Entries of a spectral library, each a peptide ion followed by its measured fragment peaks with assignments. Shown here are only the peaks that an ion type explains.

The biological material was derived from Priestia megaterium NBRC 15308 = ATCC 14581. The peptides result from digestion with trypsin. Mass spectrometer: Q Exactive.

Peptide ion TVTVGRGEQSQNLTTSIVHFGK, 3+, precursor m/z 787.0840
1) 173.128, 100% <a2>
2) 201.124, 35% <b2>
3) 204.134, 8% <y2>
4) 216.097, 4% <int QS>
5) 237.135, 9% <int VH>
6) 257.139, 7% <int HF-CO>
7) 284.161, 19% <b3-H2O>
8) 285.136, 20% <int HF>
9) 302.170, 7% <b3>
10) 351.203, 30% <y3>
11) 470.247, 5% <y4-H2O>
12) 488.261, 31% <y4>
13) 587.329, 22% <y5>
14) 800.432, 8% <b8>
15) 888.491, 13% <y8>
16) 928.489, 17% <b9>
17) 989.541, 22% <y9>
18) 1080.058, 9% <y20++>
19) 1257.609, 7% <b12>
Confidence: high, 99%

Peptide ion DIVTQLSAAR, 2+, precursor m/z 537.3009
1) 84.045, 5% <imm Q-NH3>
2) 86.097, 33% <imm L/I>
3) 101.071, 4% <imm Q>
4) 158.092, 3% <y1-NH3>
5) 175.119, 12% <y1>
6) 201.123, 100% <a2>
7) 229.118, 34% <b2>
8) 230.114, 6% <int TQ>
9) 246.157, 4% <y2>
10) 314.180, 3% <y6-H2O++>
11) 317.193, 4% <y3>
12) 328.186, 3% <b3>
13) 404.225, 17% <y4>
14) 517.309, 13% <y5>
15) 645.371, 4% <y6>
16) 746.418, 6% <y7>
17) 845.479, 3% <y8>
Confidence: high, 99%

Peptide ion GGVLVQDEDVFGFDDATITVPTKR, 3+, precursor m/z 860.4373
1) 185.165, 17% <int VL-CO>
2) 186.124, 7% <a3>
3) 200.139, 7% <int VQ-CO>
4) 213.160, 13% <int VL>
5) 214.118, 70% <b3>
6) 228.135, 15% <int VQ>
7) 244.092, 11% <int QD>
8) 245.077, 10% <int DE>
9) 299.208, 21% <a4>
10) 327.202, 42% <b4>
11) 360.104, 13% <int DED>
12) 467.191, 6% <int FGFD>
13) 484.289, 12% <y4-NH3>
14) 488.158, 5% <int QDED>
15) 501.314, 100% <y4>
16) 600.386, 16% <y5>
17) 701.429, 58% <y6>
18) 814.513, 13% <y7>
19) 915.557, 27% <y8>
20) 986.602, 28% <y9>
21) 1101.629, 28% <y10>
22) 1216.651, 20% <y11>
23) 1420.742, 38% <y13>
24) 1567.811, 34% <y14>
Confidence: high, 99%

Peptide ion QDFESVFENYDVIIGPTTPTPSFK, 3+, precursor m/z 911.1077
1) 199.108, 11% <int PT>
2) 226.082, 10% <b2-H2O>
3) 244.093, 10% <b2>
4) 263.103, 7% <int DF>
5) 277.116, 41% <int FE>
6) 279.096, 6% <int YD>
7) 294.181, 15% <y2>
8) 314.150, 7% <int PSF-H2O>
9) 332.159, 8% <int PSF>
10) 374.135, 12% <b3-NH3>
11) 380.204, 9% <y7-H2O++>
12) 381.213, 10% <y3>
13) 391.159, 18% <b3>
14) 393.140, 9% <int NYD>
15) 460.257, 11% <y4-H2O>
16) 478.266, 100% <y4>
17) 502.192, 9% <b4-H2O>
18) 658.353, 15% <y6-H2O>
19) 676.367, 73% <y6>
20) 688.294, 10% <b6-H2O>
21) 777.412, 24% <y7>
22) 878.454, 10% <y8>
23) 975.513, 58% <y9>
24) 1014.524, 8% <y10-H2O>
25) 1032.538, 83% <y10>
26) 1145.618, 24% <y11>
27) 1374.549, 11% <b11>
Confidence: high, 99%